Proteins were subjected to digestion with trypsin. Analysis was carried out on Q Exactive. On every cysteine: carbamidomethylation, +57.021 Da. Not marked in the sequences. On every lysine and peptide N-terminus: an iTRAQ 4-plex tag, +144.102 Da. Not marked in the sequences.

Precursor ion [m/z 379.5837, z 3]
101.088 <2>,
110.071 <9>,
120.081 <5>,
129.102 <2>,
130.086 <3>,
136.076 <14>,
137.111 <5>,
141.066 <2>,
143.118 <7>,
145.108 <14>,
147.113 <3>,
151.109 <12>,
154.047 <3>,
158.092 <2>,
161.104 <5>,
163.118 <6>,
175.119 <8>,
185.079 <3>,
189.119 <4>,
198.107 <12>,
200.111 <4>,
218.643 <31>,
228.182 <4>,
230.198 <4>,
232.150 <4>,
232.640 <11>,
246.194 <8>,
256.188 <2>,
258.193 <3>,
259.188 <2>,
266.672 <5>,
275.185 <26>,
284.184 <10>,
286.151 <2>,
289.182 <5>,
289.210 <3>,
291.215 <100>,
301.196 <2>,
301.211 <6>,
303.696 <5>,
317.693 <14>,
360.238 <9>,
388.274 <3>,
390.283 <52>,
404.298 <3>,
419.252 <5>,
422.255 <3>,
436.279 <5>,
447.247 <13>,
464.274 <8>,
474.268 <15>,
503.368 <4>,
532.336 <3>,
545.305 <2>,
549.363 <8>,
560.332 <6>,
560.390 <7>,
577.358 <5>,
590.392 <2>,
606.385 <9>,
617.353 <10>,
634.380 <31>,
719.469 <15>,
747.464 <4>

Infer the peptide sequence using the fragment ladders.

Precursor m/z 379.5837 at 3+ works out to 1135.729 Da neutral mass.

In the y series, reading runs from the C-terminus and begins at water plus a proton (19.018):
y1 291.215: +272.197 = K(+144.10)
y2 390.283: +99.068 = V
y3 503.368: +113.085 = L/I
y4 560.390: +57.022 = G
Subtracting the last y ion from MH+: 576.35 = tentatively C(+57.02) + K(+144.10), after taking off the terminal +144.10, order unknown

b series, reading in from the N-terminus, initial value a proton (1.007):
b1 301.211: +300.204 = R with the terminal +144.10
b2 464.274: +163.063 = Y
b3 577.358: +113.084 = L/I
b4 634.380: +57.022 = G
b5 747.464: +113.084 = L/I
MH+ - H2O - last b ion: 371.26 = tentatively K(+144.10) + V, order unknown

So the match is RYIGIVK, and its mass works out to 1135.732 Da. Caveat: nothing in these steps tells L from I.

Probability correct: 0.99
Peaks accounted for: Y immonium = 136.076, intact tag = 145.108, b1 2+ = 151.109, b2 2+ = 232.640, b3 2+ = 289.182, y1 = 291.215, b1 = 301.211, b4 2+ = 317.693, y2 = 390.283, a2 = 436.279, b2-NH3 = 447.247, b2 = 464.274, y3 = 503.368, a3 = 549.363, b3-NH3 = 560.332, y4 = 560.390, b3 = 577.358, a4 = 606.385, b4-NH3 = 617.353, b4 = 634.380, a5 = 719.469, b5 = 747.464